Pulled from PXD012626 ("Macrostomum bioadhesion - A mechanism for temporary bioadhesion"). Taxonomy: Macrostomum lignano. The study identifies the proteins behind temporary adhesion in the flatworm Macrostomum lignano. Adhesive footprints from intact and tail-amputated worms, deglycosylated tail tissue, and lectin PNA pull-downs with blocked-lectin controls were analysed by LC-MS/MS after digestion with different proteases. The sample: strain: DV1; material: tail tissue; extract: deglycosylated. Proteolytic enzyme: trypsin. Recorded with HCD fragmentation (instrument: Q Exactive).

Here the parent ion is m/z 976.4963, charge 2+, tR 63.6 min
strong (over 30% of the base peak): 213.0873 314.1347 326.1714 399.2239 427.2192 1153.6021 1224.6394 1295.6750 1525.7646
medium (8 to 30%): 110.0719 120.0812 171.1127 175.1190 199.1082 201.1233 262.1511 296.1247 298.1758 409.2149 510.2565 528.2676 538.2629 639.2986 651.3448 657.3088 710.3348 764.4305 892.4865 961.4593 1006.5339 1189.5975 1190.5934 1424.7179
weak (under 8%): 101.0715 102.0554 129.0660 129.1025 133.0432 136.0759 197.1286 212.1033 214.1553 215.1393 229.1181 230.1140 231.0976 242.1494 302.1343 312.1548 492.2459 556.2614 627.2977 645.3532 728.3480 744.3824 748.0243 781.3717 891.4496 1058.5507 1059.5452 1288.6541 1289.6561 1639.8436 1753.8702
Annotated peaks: 175.1190 y1 +R | 262.1511 y2 +S | 409.2149 y3 +F | 538.2629 y4 +E | 651.3448 y5 +L | 764.4305 y6 +L | 892.4865 y7 +Q | 1006.5339 y8 +N | 1153.6021 y9 +F | 1224.6394 y10 +A | 1295.6750 y11 +A | 1424.7179 y12 +E | 1525.7646 y13 +T | 1753.8702 y15 +DI | 199.1082 b2 +TP | 314.1347 b3 +D | 427.2192 b4 +I | 528.2676 b5 +T | 657.3088 b6 +E | 728.3480 b7 +A | 296.1247 b3-H2O | 510.2565 b5-H2O | 639.2986 b6-H2O | 710.3348 b7-H2O | 781.3717 b8-H2O | 171.1127 a2 | 399.2239 a4 | 197.1286 internal-IT-H2O | 201.1233 internal-DI-CO | 213.0873 internal-PD | 214.1553 internal-QL-CO | 215.1393 internal-IT | 229.1181 internal-DI | 231.0976 internal-TE | 242.1494 internal-QL | 302.1343 internal-TEA | 326.1714 internal-PDI | 556.2614 internal-PDITE | 627.2977 internal-PDITEA | 101.0715 Imm-Q | 102.0554 Imm-E | 120.0812 Imm-F
Interpretation: TPDITEAAFNQLLEFSR (confidence 99%)
Mods: none; Molecular formula: C87H134N22O29; Theoretical neutral mass: 1950.9687 Da; Precursor mass error: +4.8 ppm; Observed mass: 1950.978 Da; Order not shown by the fragments: T1-P2